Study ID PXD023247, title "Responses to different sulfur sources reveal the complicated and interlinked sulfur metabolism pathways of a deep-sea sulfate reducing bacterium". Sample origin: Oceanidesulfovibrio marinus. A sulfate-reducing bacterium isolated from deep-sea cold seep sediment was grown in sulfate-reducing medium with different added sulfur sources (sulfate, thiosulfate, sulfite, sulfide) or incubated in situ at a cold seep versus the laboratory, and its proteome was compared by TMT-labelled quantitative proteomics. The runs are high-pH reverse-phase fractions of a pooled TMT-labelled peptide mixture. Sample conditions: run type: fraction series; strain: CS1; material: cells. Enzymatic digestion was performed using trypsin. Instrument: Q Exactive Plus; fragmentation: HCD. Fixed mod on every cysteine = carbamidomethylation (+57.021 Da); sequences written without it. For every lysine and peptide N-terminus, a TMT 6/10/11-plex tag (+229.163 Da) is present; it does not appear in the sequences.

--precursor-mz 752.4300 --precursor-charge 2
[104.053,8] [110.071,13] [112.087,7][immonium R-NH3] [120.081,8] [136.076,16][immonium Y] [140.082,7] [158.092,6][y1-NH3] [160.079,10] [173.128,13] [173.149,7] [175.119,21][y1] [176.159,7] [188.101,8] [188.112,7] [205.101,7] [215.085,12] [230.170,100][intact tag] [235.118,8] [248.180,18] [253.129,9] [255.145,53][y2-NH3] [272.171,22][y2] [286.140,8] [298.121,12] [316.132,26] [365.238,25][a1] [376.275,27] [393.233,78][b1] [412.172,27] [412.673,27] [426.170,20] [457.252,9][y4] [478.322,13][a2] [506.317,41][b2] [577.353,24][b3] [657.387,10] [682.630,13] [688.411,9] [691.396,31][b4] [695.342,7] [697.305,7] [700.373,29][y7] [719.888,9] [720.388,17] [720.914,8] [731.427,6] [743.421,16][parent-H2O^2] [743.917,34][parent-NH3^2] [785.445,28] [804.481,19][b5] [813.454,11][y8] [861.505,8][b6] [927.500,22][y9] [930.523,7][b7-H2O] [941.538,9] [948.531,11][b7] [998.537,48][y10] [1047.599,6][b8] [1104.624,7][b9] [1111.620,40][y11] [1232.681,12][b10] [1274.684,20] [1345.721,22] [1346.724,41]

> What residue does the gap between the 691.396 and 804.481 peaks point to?
Difference 113.085, in line with leucine or isoleucine (L/I) (residue mass 113.084).

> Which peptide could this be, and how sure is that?
YIANIGSVGQPR (0.99)

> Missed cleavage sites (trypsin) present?
Zero.

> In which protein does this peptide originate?
Metallophosphoesterase family protein (E8L03_15035, A0ABX6NKL4), residues 181 to 192 (other genes whose proteins hold it: 1).

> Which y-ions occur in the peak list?
y1, y2, y4, y7, y8, y9, y10 and y11.